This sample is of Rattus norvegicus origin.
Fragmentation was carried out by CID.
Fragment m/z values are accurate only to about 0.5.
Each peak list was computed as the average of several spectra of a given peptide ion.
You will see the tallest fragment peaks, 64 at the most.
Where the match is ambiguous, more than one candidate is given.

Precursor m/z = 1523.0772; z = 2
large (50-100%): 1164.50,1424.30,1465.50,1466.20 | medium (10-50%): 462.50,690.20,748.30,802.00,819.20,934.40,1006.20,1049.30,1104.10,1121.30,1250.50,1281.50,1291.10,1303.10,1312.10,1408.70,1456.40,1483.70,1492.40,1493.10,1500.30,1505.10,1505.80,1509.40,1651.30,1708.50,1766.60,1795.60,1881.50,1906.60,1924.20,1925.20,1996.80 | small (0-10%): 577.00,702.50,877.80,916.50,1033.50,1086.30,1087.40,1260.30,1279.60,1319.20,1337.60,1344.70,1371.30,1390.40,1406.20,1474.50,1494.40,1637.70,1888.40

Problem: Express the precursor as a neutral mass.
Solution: 3044.140 Da, found by subtracting 1.00728 from the m/z and multiplying the difference by 2.

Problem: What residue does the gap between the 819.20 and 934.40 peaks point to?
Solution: A residue mass of 115.03, that of aspartate (D), matches the observed gap of 115.20.

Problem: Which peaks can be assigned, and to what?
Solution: y5 at 577.00, y6 at 690.20, b7 at 748.30, y7 at 819.20, y8-H2O at 916.50, y8 at 934.40, b9 at 1006.20, y9 at 1049.30, b10 at 1121.30, y10 at 1164.50, b11 at 1250.50, y11 at 1279.60, y23-H2O(2+) at 1303.10, y23(2+) at 1312.10, b12-H2O at 1319.20, b12 at 1337.60, y24-H2O(2+) at 1371.30, y12-H2O at 1390.40, y12 or y25(2+) at 1408.70, y26-H2O(2+) at 1456.40, y26(2+) at 1465.50, b14 at 1509.40, b15 at 1637.70, y14 at 1651.30, y15 at 1708.50, b16 at 1766.60, y16 at 1795.60, b17 at 1881.50, b18 at 1996.80

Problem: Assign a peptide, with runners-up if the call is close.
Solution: DLGHPVEEEDESGDQEDDDDELDDGDR
Estimated confidence: secure, 99%
Other candidates: none found

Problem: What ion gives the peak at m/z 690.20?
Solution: For m/z 690.20, the assignment is y6: the last 6 residues (LDDGDR), charge 1+.

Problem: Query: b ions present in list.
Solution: b7, b9, b10, b11, b12, b14, b15, b16, b17 and b18.

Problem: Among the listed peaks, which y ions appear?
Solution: y5, y6, y7, y8, y9, y10, y11, y14, y15, y16, y23 and y26.

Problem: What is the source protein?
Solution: General vesicular transport factor p115 (Uso1, P41542), residues 929 to 955.